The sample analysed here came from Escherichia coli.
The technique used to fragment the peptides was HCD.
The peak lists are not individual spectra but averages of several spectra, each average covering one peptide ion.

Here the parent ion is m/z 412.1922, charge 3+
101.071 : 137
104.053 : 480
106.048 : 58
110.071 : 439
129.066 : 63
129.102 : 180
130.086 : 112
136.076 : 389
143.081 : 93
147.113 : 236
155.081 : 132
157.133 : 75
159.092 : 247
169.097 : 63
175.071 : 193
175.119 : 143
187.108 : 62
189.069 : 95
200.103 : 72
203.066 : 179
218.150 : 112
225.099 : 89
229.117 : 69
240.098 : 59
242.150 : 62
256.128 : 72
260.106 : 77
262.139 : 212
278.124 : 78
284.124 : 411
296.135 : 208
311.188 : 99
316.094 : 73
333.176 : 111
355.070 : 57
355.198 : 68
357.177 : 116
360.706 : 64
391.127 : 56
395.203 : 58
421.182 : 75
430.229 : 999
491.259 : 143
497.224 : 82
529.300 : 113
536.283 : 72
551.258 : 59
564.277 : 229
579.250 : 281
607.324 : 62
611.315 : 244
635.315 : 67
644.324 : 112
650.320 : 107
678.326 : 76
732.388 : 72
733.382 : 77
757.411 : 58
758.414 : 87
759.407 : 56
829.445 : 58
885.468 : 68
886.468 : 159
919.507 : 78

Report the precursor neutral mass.
1233.555 Da, obtained as 3 × (m/z − 1.00728).

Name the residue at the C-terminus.
Lysine, written K.

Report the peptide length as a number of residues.
Its length is 12 residues.

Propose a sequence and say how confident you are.
* DSM(+15.99)GAIDVPADK (firm, 99%)

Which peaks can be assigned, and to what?
147.113 → y1
262.139 → y2
333.176 → y3
430.229 → y4
529.300 → y5
644.324 → y6
757.411 → y7
885.468 → y9
203.066 → b2
129.102 → y1-H2O
130.086 → y1-NH3
551.258 → y11-H2O(2+)
175.071 → a2
242.150 → internal GAI
284.124 → internal PAD
357.177 → internal GAID
104.053 → imm. M

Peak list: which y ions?
y1, y2, y3, y4, y5, y6, y7 and y9.

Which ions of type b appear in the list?
b2.